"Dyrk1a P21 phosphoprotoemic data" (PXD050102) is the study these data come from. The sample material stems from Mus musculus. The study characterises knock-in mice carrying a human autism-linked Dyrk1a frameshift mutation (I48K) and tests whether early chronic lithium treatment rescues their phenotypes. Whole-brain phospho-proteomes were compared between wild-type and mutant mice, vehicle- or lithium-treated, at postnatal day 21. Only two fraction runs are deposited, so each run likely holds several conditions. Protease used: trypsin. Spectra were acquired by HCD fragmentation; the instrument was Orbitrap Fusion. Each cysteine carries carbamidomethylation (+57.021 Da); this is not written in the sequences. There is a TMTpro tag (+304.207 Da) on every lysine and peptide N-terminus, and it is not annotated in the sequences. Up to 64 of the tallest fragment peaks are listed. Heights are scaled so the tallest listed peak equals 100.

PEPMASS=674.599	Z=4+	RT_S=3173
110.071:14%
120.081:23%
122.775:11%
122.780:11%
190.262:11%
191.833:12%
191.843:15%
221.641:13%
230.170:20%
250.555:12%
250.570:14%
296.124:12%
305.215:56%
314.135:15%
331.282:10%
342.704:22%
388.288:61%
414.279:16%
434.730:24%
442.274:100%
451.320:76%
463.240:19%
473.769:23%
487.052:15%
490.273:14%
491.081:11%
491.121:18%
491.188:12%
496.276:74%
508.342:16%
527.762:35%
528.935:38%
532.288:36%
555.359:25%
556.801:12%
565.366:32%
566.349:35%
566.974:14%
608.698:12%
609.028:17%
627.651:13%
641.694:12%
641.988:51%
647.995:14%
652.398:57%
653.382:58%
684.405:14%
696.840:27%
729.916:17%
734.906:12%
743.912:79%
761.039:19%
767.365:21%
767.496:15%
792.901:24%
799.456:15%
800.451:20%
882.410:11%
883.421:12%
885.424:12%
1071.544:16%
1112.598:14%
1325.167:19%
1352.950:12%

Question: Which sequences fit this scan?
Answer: {"HIEDS(ph)GEKPNTFSNK": "probable, 90%"}

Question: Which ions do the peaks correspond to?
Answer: 110.071 -> immonium H, 120.081 -> immonium F, 221.641 -> b1^2, 305.215 -> intact tag, 342.704 -> b3^2, 414.279 -> a1, 434.730 -> b5-H3PO4^2, 442.274 -> b1, 451.320 -> y1, 463.240 -> b6-H3PO4^2, 527.762 -> b7-H3PO4^2, 528.935 -> b8^3, 555.359 -> b2, 565.366 -> y2, 652.398 -> y3, 684.405 -> b3, 743.912 -> b8-H3PO4^2, 792.901 -> b8^2, 799.456 -> y4